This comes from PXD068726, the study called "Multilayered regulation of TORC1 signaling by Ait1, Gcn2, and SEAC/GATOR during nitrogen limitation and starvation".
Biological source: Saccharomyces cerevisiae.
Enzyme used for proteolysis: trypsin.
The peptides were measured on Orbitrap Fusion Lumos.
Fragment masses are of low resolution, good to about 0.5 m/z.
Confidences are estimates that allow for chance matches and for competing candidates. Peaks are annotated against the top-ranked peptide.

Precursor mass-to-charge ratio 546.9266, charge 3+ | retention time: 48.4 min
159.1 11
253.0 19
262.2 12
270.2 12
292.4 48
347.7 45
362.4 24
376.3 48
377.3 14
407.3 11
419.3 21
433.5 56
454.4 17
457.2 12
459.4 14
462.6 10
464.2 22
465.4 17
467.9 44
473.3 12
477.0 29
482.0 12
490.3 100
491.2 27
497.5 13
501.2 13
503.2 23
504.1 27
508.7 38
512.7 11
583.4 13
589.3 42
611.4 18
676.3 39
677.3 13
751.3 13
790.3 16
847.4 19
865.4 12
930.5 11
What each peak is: 262.2: y2 | 376.3: y3 | 490.3: y4 | 589.3: y5 | 676.3: y6 | 790.3: y7 | 847.4: y8 | 457.2: y12+++ | 270.2: b2 | 407.3: b3 | 464.2: b4 | 611.4: b5 | 347.7: b6-H3PO4++ | 751.3: b7-H3PO4 | 865.4: b8-H3PO4 | 433.5: b8-H3PO4++ | 477.0: b9-H3PO4++ | 583.4: b11-H3PO4++ or a5 | 377.3: y3 iso1 | 491.2: y4 iso1 | 677.3: y6 iso1
Sequences that fit:
1. LRHGFT[+79.9663]GNSVNNSR | very strong, 99%
Modifications: phosphorylation on T6
Theoretical neutral mass: 1637.7424 Da
Precursor mass error: +9.5 ppm
Intensity explained: 60%
Bond coverage: 11 of 13
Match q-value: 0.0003
From protein: Actin-regulating kinase PRK1 (PRK1, P40494)